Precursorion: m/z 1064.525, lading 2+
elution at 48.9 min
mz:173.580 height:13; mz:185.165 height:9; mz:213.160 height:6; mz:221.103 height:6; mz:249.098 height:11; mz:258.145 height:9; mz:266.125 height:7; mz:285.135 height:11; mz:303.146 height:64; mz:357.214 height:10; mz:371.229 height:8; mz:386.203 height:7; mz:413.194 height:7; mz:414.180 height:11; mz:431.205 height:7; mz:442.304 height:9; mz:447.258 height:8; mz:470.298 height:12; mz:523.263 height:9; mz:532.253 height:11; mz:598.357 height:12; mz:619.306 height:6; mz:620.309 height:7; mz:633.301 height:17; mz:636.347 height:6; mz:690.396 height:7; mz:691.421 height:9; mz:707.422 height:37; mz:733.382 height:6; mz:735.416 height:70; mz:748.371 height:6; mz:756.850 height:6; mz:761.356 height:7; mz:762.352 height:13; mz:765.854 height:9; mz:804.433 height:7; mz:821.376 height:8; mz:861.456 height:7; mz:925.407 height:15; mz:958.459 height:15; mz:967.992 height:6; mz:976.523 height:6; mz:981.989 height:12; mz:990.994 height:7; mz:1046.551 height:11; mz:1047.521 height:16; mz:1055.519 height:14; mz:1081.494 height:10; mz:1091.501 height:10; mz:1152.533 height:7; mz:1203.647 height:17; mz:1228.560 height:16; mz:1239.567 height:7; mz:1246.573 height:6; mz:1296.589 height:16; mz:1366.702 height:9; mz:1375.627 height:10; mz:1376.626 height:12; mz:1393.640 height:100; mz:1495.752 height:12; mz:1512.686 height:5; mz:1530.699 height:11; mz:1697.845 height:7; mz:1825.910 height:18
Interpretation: LVSGIQHPGSAGVYETTQHF
Probability: 99%
Could also be: none
Mods: none; Theoretical neutral mass: 2127.0385 Da; Share of listed intensity explained: 75%; Bonds covered: 16 of 19; Protein match: Protein ERGIC-53 (Lman1, Q9D0F3); Species: Mus musculus; Cleavage: one end was not made by the enzyme; Residues whose order the peaks leave open: L1-V2, S3-G4, G12-V13
Interpreted peaks: 185.165 a2, 213.160 b2, 258.145 SGI internal, 266.125 QH internal, 285.135 y2-H2O, 303.146 y2, 357.214 b4, 386.203 SGIQ internal, 413.194 y3-H2O, 414.180 y3-NH3, 431.205 y3, 442.304 a5, 470.298 b5, 532.253 y4, 598.357 b6, 633.301 y5, 707.422 a7, 735.416 b7, 756.850 y14-H2O^2, 765.854 y14^2, 821.376 y15-NH3^2, 925.407 y7, 958.459 y18^2, 976.523 b10, 981.989 b19^2, 1055.519 prec-H2O^2, 1081.494 y9, 1152.533 y10, 1203.647 b13, 1239.567 y11, 1296.589 y12, 1366.702 b14, 1375.627 y13-H2O, 1376.626 y13-NH3, 1393.640 y13, 1495.752 b15, 1512.686 y14-H2O, 1530.699 y14, 1697.845 b17, 1825.910 b18

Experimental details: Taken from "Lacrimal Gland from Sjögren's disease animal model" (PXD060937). Material from Mus musculus was analysed. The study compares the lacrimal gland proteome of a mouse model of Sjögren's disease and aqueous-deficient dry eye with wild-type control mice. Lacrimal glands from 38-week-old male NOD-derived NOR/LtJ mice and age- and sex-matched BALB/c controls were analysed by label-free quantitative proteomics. Sample details: material: lacrimal gland; strain: BALB/c; health: healthy control; time: 38 weeks of age; extract: urea lysate, S-Trap tryptic digest. Enzyme: trypsin. The measurements used Orbitrap Fusion ETD as the mass spectrometer and HCD for fragmentation.